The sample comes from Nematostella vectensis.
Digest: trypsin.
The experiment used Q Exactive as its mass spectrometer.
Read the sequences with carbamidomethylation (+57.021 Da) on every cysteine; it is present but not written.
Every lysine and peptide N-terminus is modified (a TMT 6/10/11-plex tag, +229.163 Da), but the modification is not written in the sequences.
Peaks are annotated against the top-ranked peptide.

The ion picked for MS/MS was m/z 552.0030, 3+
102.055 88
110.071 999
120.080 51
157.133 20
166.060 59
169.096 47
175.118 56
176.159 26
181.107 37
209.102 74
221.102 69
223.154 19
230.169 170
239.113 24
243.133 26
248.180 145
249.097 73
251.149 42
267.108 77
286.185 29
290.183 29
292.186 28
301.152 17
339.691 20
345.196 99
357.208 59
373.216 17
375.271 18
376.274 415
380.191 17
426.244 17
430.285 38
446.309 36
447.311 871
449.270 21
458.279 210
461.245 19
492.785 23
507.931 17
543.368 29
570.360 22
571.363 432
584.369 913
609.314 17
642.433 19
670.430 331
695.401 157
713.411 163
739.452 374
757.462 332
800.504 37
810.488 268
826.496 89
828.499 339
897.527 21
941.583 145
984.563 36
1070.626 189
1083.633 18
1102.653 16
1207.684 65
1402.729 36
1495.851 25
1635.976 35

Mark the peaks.
imm(E) (102.055) | imm(H) (110.071) | internal HA-CO (181.107) | internal HA (209.102) | cleaved tag (230.169) | internal EH-CO (239.113) | internal LE (243.133) | internal EH-H2O (249.097) | internal EH (267.108) | b1+ (345.196) | y4++ (357.208) | y1+ (376.274) | internal LEH (380.191) | a2+ (430.285) | y2+ (447.311) | y6++ (449.270) | b2+ (458.279) | y7++ (492.785) | a3+ (543.368) | b3+ (571.363) | y3+ (584.369) | a4+ (642.433) | b4+ (670.430) | y4-H2O+ (695.401) | y4+ (713.411) | b5-H2O+ (739.452) | b5+ (757.462) | a6+ (800.504) | b6-H2O+ (810.488) | y5+ (826.496) | b6+ (828.499) | y6+ (897.527) | b7+ (941.583) | y7+ (984.563) | b8+ (1070.626) | y8+ (1083.633) | b9+ (1207.684)

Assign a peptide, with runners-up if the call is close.
* DILVSALEHAK (99%)